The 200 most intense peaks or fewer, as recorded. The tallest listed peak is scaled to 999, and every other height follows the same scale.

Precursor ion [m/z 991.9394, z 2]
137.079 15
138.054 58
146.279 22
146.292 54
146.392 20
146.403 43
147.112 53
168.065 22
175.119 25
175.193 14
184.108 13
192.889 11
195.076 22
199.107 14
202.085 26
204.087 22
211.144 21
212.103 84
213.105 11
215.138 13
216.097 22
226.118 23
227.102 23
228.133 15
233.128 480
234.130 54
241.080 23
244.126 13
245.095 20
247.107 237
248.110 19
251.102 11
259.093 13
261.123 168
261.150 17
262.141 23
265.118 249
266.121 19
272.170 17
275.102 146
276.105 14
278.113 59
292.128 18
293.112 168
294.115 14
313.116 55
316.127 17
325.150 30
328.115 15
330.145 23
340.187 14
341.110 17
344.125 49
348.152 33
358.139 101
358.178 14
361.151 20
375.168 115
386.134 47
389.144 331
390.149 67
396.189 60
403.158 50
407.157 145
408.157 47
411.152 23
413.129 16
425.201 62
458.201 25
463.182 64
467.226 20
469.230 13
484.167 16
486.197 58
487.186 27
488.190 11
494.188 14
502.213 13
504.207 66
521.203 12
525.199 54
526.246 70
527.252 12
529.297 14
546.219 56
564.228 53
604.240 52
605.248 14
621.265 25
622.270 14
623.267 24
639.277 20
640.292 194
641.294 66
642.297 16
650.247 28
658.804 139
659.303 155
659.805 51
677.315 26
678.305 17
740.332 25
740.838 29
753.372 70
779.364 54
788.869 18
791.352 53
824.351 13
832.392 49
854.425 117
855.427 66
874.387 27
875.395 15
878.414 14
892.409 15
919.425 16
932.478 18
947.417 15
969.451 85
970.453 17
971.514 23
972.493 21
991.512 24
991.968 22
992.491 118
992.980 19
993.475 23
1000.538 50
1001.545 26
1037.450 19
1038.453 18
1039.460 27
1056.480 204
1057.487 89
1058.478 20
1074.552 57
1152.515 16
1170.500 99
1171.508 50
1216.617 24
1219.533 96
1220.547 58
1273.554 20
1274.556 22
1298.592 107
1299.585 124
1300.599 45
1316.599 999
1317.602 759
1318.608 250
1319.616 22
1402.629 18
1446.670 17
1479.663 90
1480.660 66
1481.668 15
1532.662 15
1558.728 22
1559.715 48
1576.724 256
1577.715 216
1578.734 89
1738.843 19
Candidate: EYNPYPYSDTINTYDK
Certainty: near certain, 99%
Modified residues: none
Elemental formula: C90H123N19O32
Theoretical neutral mass: 1981.8582 Da
Error: +3.1 ppm
Bond coverage: 14 of 15
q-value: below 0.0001
From protein: CLIP-associating protein 1 (Clasp1, Q80TV8)
Species: Mus musculus
Neutral mass: 1981.864 Da
Ion assignments: y(1) 147.112, internal NP-CO 184.108, internal NP 212.103, internal NP isotope 213.105, internal TI 215.138, internal NT 216.097, internal IN 228.133, internal PY-CO 233.128, internal PY-CO isotope 234.130, y(2)-H2O 244.126, internal YS 251.102, internal PY 261.123, y(2) 262.141, a(2) 265.118, a(2) isotope 266.121, b(2)-H2O 275.102, b(2)-H2O isotope 276.105, internal YN 278.113, b(2) 293.112, b(2) isotope 294.115, internal PYS-H2O 330.145, internal PYS 348.152, internal PYP 358.178, internal YNP 375.168, b(3)-H2O 389.144, b(3)-H2O isotope 390.149, b(3) 407.157, b(3) isotope 408.157, y(3) 425.201, internal PYSD 463.182, b(4)-H2O 486.197, b(4)-NH3 487.186, b(4)-NH3 isotope 488.190, internal NTYD 494.188, b(4) 504.207, y(4) 526.246, y(4) isotope 527.252, internal PYSDT 564.228, y(5)-NH3 623.267, y(5) 640.292, y(5) isotope 641.294, y(5) 2nd isotope 642.297, b(5)-NH3 650.247, y(11)^2+ 658.804, y(11)^2+ isotope 659.303, y(11)^2+ 2nd isotope 659.805, internal PYSDTI 677.315, y(12)^2+ 740.332, y(12)^2+ isotope 740.838, y(6) 753.372, y(13)^2+ 788.869, y(7) 854.425, y(7) isotope 855.427, y(8) 969.451, y(8) isotope 970.453, y(9)-NH3 1039.460, y(9) 1056.480, y(9) isotope 1057.487, y(10) 1219.533, y(10) isotope 1220.547, y(11)-H2O 1298.592, y(11)-NH3 1299.585, y(11)-NH3 isotope 1300.599, y(11) 1316.599, y(11) isotope 1317.602, y(11) 2nd isotope 1318.608, y(11) 3rd isotope 1319.616, y(12) 1479.663, y(12) isotope 1480.660, y(12) 2nd isotope 1481.668, y(13) 1576.724, y(13) isotope 1577.715

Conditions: Organism of origin: Mus musculus. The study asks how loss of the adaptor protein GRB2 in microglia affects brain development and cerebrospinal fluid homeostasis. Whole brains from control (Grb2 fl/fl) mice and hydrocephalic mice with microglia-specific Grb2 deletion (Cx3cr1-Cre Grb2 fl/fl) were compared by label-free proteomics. Conditions of this sample: material: whole brain; genotype: microglia-specific Grb2 knockout (Cx3cr1-Cre Grb2 fl/fl); health: hydrocephalus. The proteins had been digested by trypsin. Data were collected with HCD fragmentation on Q Exactive Plus.